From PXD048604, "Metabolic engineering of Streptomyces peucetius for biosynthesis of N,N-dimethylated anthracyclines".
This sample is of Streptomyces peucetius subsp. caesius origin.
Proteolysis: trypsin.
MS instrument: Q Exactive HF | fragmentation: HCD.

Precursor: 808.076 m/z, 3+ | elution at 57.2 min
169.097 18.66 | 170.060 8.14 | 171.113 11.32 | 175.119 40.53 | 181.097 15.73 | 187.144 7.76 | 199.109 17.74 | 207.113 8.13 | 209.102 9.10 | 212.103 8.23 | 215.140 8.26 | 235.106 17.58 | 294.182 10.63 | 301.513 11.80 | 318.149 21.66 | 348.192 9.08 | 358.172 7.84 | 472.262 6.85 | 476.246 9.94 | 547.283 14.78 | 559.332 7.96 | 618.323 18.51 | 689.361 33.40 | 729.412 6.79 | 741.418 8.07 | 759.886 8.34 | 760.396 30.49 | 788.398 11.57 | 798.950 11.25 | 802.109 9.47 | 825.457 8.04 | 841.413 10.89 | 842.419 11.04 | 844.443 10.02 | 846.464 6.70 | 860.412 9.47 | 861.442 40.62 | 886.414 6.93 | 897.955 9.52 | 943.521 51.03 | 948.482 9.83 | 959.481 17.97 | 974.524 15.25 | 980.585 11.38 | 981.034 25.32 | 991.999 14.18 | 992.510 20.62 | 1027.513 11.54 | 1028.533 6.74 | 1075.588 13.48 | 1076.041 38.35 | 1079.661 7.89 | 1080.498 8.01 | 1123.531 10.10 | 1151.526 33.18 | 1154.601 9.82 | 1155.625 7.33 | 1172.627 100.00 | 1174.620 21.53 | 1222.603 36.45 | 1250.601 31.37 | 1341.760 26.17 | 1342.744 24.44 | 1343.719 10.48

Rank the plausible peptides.
TFRDGPWYGAVPTLTAAAAATER
P(correct): 99%

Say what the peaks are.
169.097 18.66 ? | 170.060 8.14 ? | 171.113 11.32 ? | 175.119 40.53 y1 | 181.097 15.73 ? | 187.144 7.76 ? | 199.109 17.74 ? | 207.113 8.13 ? | 209.102 9.10 ? | 212.103 8.23 ? | 215.140 8.26 ? | 235.106 17.58 ? | 294.182 10.63 ? | 301.513 11.80 ? | 318.149 21.66 ? | 348.192 9.08 ? | 358.172 7.84 ? | 472.262 6.85 ? | 476.246 9.94 y4 | 547.283 14.78 y5 | 559.332 7.96 ? | 618.323 18.51 y6 | 689.361 33.40 y7 | 729.412 6.79 ? | 741.418 8.07 ? | 759.886 8.34 ? | 760.396 30.49 y8 | 788.398 11.57 ? | 798.950 11.25 ? | 802.109 9.47 ? | 825.457 8.04 ? | 841.413 10.89 ? | 842.419 11.04 ? | 844.443 10.02 ? | 846.464 6.70 ? | 860.412 9.47 b7 | 861.442 40.62 y9 | 886.414 6.93 ? | 897.955 9.52 ? | 943.521 51.03 ? | 948.482 9.83 ? | 959.481 17.97 ? | 974.524 15.25 y10 | 980.585 11.38 ? | 981.034 25.32 ? | 991.999 14.18 ? | 992.510 20.62 ? | 1027.513 11.54 ? | 1028.533 6.74 ? | 1075.588 13.48 y11 | 1076.041 38.35 ? | 1079.661 7.89 ? | 1080.498 8.01 b9 | 1123.531 10.10 a10 | 1151.526 33.18 b10 | 1154.601 9.82 y12-H2O | 1155.625 7.33 ? | 1172.627 100.00 y12 | 1174.620 21.53 ? | 1222.603 36.45 a11 | 1250.601 31.37 b11 | 1341.760 26.17 ? | 1342.744 24.44 y14 | 1343.719 10.48 ?

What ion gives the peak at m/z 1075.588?
You are looking at y11 at m/z 1075.588, which corresponds to the last 11 residues (TLTAAAAATER), charge 1+.